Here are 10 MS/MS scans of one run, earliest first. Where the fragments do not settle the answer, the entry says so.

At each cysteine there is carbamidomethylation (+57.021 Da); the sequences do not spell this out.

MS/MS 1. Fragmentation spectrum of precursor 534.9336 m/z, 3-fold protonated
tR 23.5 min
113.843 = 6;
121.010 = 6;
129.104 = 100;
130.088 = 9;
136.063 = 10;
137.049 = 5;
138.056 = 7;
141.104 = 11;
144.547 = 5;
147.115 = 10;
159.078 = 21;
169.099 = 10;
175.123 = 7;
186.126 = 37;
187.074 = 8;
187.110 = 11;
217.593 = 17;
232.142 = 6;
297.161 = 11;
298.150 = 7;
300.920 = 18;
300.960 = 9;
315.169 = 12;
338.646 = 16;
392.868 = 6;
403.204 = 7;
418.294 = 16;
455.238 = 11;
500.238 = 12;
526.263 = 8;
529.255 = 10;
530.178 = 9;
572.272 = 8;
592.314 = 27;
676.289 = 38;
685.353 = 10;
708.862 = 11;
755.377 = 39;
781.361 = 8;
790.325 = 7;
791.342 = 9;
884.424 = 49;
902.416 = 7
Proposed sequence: DAGKEALKNPDDSDK, probable
Mass error: +16.0 ppm
Stretches of unproven order: D1-A2, G3-A6, P10-D14
What each peak is:
- y1-H2O, 129.104
- y1-NH3, 130.088
- y1, 147.115
- a2, 159.078
- b2, 187.074
- GKE-H2O internal, 297.161
- GKE internal, 315.169
- y6++, 338.646
- b9-H2O++, 455.238
- p-NH3+++, 529.255
- PDDSD internal, 530.178
- b6, 572.272
- y6, 676.289
- b7, 685.353
- y13++, 708.862
- y7, 790.325

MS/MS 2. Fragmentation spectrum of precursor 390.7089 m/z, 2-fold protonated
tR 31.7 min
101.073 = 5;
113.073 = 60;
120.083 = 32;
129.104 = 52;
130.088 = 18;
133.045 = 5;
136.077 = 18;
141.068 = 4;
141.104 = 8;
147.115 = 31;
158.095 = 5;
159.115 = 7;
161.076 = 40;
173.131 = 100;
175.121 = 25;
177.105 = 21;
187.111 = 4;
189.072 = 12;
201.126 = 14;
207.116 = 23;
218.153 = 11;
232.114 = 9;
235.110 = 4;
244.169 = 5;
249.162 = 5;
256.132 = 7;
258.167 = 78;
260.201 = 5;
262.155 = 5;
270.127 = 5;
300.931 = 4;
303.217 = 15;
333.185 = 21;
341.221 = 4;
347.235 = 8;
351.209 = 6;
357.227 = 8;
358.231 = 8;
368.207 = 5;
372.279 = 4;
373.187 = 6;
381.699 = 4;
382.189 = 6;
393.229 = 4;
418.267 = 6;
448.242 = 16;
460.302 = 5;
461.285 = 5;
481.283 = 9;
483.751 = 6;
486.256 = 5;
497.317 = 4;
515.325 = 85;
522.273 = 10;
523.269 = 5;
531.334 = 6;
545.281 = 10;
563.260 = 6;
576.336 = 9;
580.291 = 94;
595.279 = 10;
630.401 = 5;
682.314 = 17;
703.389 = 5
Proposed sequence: no confident match

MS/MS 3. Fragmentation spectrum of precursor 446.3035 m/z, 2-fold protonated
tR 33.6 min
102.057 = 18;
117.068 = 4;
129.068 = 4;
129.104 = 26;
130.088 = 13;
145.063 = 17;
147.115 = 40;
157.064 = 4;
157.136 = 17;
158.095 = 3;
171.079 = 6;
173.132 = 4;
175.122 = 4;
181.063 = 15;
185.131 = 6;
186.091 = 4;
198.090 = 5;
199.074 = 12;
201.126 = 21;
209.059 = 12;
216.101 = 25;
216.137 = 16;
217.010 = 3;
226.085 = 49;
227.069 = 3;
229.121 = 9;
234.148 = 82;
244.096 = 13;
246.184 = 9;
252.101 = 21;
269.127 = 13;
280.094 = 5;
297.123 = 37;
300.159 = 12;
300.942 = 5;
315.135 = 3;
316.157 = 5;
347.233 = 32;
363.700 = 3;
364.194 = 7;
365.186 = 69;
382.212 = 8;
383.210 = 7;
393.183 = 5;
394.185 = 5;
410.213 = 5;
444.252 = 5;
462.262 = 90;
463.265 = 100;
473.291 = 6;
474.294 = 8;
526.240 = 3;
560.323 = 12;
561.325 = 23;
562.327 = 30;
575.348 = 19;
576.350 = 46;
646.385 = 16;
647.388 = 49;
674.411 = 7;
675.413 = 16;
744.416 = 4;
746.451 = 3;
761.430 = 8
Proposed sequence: unknown

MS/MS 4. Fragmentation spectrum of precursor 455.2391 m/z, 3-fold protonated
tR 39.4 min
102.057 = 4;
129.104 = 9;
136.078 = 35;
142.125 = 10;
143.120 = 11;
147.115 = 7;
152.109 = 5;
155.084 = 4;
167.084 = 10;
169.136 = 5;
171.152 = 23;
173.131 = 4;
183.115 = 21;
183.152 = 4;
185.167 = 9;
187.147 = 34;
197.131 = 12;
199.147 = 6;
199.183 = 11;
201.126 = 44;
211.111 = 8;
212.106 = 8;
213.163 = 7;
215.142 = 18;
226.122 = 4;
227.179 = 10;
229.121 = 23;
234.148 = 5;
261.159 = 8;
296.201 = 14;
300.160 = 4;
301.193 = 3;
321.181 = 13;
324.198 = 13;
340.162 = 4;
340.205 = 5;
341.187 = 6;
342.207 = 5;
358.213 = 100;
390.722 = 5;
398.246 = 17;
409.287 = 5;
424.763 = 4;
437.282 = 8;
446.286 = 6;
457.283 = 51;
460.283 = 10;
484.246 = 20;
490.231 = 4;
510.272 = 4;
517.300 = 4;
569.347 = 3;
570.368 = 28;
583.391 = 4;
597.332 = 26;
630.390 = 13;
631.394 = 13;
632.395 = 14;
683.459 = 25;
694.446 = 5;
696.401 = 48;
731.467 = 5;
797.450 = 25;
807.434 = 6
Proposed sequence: unassigned

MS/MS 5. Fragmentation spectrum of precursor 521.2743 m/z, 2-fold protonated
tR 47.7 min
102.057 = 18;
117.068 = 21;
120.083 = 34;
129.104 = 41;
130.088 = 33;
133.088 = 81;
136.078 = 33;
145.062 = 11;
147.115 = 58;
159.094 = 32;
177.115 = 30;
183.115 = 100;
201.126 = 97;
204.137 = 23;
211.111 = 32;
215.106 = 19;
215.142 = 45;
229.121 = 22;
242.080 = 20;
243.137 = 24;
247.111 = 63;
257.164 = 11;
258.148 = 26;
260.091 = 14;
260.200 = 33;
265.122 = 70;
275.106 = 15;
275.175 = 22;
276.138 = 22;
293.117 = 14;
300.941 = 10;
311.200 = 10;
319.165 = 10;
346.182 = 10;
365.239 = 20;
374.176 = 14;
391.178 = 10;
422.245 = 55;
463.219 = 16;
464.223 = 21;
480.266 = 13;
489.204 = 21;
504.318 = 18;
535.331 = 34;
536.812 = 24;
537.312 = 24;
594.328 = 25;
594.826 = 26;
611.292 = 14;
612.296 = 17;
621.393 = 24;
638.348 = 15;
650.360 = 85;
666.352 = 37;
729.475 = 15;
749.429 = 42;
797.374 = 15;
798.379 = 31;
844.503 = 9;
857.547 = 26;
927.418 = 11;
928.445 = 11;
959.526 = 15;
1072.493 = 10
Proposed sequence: EYVDIFQK, confident
Mass error: +15.5 ppm
Stretches of unproven order: E1-Y2
What each peak is:
- a1, 102.057
- F immonium, 120.083
- y1-H2O, 129.104
- y1-NH3, 130.088
- Y immonium, 136.078
- y1, 147.115
- y2-H2O, 257.164
- y2-NH3, 258.148
- a2, 265.122
- b2-H2O, 275.106
- y2, 275.175
- b2, 293.117
- b3-H2O, 374.176
- y3, 422.245
- b4-H2O, 489.204
- y4, 535.331
- y5, 650.360
- y6, 749.429

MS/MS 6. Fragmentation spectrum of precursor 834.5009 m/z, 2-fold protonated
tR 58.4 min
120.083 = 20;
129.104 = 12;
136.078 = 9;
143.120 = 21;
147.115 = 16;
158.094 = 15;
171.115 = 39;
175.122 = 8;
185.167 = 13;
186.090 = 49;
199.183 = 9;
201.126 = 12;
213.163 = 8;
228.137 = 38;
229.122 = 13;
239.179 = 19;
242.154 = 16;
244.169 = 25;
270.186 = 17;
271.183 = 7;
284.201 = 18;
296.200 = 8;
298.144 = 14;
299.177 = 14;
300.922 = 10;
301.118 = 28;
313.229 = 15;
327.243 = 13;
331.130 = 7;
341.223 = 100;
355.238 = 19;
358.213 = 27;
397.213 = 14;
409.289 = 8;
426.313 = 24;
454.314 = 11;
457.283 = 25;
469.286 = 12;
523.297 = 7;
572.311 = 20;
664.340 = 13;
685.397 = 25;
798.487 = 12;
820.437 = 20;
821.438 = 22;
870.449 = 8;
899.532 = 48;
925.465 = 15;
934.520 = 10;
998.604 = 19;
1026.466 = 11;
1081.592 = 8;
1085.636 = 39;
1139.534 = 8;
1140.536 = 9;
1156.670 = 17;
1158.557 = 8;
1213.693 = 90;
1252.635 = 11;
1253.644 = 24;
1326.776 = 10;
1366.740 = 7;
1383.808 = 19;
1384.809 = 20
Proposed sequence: no reliable match

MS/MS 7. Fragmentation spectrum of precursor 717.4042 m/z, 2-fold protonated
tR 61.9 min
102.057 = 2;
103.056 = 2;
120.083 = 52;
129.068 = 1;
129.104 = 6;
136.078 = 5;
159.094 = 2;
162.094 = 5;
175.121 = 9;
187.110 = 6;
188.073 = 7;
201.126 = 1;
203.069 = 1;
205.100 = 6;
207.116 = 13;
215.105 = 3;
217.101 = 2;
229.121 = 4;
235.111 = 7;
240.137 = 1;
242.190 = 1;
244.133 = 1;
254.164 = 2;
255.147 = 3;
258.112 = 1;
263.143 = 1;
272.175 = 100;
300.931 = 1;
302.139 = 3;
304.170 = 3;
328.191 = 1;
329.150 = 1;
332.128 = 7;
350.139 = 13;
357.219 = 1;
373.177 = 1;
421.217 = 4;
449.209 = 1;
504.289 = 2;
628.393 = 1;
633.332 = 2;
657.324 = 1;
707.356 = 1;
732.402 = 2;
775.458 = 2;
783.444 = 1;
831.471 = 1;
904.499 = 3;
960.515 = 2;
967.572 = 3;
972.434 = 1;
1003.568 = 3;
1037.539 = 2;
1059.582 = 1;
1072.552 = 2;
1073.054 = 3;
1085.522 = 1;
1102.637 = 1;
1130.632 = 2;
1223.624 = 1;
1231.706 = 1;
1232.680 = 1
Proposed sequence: AKNIGGEILAYVW, likely
What each peak is:
- E immonium, 102.057
- Y immonium, 136.078
- W immonium, 159.094
- y1, 205.100
- y2, 304.170
- b8, 783.444
- b10, 967.572
- a11, 1102.637
- b11, 1130.632

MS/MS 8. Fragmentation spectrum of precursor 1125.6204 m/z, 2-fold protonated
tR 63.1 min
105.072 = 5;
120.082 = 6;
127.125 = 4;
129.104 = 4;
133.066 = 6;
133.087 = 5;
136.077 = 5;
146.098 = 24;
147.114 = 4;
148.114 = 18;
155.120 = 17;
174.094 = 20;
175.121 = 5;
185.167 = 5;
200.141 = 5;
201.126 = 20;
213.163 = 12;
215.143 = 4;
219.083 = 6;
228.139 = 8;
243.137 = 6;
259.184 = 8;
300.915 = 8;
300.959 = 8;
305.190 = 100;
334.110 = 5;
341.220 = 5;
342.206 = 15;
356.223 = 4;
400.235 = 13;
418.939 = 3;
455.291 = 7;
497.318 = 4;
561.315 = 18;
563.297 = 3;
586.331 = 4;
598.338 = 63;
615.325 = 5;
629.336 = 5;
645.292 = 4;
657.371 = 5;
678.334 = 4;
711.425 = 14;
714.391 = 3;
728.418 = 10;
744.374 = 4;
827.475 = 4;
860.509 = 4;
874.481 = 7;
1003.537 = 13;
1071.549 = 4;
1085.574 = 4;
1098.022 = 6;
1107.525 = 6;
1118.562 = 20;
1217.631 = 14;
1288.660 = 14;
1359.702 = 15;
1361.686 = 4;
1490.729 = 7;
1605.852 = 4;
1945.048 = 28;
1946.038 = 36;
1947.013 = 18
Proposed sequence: unknown

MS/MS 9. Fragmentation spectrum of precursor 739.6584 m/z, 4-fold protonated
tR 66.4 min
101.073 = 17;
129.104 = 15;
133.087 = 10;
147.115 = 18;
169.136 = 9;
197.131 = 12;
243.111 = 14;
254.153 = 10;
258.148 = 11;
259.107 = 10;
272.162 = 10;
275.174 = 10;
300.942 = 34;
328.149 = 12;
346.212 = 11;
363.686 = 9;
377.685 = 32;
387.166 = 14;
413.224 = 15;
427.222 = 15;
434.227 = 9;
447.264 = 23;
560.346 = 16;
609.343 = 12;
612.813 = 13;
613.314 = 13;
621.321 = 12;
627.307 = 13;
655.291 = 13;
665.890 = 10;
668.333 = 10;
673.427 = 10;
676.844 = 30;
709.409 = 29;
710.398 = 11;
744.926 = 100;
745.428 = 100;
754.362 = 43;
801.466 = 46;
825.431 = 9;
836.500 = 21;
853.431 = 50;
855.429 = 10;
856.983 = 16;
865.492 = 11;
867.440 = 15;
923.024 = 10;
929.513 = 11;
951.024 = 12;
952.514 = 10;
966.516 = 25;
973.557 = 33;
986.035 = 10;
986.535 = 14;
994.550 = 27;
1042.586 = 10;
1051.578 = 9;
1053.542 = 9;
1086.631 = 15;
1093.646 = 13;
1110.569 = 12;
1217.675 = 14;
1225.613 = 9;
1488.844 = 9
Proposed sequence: none found

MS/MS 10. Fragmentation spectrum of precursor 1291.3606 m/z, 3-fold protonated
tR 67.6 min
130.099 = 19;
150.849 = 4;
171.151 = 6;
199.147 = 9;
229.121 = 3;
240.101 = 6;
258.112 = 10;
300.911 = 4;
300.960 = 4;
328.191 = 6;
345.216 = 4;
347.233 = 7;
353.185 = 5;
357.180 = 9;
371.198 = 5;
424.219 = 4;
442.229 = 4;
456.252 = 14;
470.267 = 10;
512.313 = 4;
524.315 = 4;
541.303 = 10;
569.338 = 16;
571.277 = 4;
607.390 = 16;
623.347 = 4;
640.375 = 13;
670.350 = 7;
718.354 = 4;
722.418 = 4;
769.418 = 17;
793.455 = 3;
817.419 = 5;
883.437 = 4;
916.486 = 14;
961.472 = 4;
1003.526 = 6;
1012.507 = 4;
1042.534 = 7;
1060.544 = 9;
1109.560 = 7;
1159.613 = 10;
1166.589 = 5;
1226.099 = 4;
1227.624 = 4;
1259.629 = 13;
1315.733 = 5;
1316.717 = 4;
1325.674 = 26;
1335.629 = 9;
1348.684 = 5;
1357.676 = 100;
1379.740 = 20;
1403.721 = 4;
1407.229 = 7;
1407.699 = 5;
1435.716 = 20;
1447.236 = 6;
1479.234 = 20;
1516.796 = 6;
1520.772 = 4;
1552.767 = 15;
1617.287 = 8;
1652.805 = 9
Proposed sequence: no reliable match

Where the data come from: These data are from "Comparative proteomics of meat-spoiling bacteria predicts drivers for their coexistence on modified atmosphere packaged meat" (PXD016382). Experimental condition: material: bacterial cells; medium: meat simulation medium; time: exponential growth phase. Digestion enzyme: trypsin. For these measurements the instrument was Q Exactive HF-X and fragmentation was done by HCD.